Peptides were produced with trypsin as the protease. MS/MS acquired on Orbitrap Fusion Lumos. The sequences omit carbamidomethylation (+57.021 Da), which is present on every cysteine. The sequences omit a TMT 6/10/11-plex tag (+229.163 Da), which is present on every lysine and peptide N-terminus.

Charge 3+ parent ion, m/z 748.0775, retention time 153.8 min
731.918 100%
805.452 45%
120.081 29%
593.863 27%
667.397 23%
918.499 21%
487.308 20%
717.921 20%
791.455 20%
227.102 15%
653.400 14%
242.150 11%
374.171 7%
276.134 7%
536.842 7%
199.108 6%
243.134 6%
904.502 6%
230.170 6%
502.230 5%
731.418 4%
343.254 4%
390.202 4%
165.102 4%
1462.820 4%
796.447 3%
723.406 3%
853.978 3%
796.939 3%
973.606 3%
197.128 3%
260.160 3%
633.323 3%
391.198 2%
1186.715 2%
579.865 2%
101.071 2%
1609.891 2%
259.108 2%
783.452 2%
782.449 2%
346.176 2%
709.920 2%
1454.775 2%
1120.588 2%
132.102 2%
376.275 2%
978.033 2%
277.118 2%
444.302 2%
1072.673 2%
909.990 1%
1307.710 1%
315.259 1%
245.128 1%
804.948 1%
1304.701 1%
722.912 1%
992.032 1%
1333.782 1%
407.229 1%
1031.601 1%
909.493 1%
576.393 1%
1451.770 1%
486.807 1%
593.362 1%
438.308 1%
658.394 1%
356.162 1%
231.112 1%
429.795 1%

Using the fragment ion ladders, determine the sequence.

A neutral mass of 2241.211 Da follows from the precursor at m/z 748.0775 with charge 3+.

With water plus a proton (19.018) as the starting point, the y ladder from the C-terminus reads:
y1 132.102: +113.084 = L/I
y2 260.160: +128.058 = Q
y3 407.229: +147.069 = F
y5 633.323: +226.094 = tentatively E + P, order unknown
From: last y ion; to: whole peptide (MH+); difference: 1608.89 = a gap (residues unknown)

b series read N-terminus first; origin at a proton (1.007):
b1 343.254: +342.247 = L/I with the terminal +229.16
b2 444.302: +101.048 = T
b ion 973.606: +529.304 = a gap (residues unknown)
b ion 1072.673: +99.067 = V
b ion 1186.715: +114.042 = N
b ion 1333.782: +147.067 = F
b ion 1462.820: +129.038 = E
b ion 1609.891: +147.071 = F

Reading, N- to C-terminus: LT{529.304}VNFEF{226.094}FQL (unresolved stretches are given as masses). Any L could be I.

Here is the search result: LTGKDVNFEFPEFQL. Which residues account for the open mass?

529.304 = GK(+229.16)D (calculated 529.306)
226.094 = PE (calculated 226.095)
Whole peptide: calculated 2241.209 Da, measured 2241.211.

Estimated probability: 99%
Explained peaks: 101.071 [immonium Q] | 120.081 [immonium F] | 132.102 [y1] | 199.108 [internal PE-28] | 227.102 [internal PE] | 230.170 [cleaved tag] | 242.150 [y2-18] | 243.134 [y2-17] | 245.128 [internal FP] | 259.108 [internal FE-18] | 260.160 [y2] | 276.134 [internal FQ] | 277.118 [internal FE] | 315.259 [a1] | 343.254 [b1] | 356.162 [internal EFP-18] | 374.171 [internal EFP] | 390.202 [y3-17] | 407.229 [y3] | 429.795 [b4^2] | 444.302 [b2] | 487.308 [b5^2] | 502.230 [internal PEFQ] | 536.842 [b6^2] | 593.863 [b7^2] | 633.323 [y5] | 658.394 [b8-18^2] | 667.397 [b8^2] | 722.912 [b9-18^2] | 723.406 [b9-17^2] | 731.918 [b9^2] | 796.447 [b10-18^2] | 796.939 [b10-17^2] | 805.452 [b10^2] | 853.978 [b11^2] | 909.493 [b12-18^2] | 909.990 [b12-17^2] | 918.499 [b12^2] | 973.606 [b5] | 992.032 [b13^2] | 1072.673 [b6] | 1186.715 [b7] | 1333.782 [b8] | 1462.820 [b9] | 1609.891 [b10]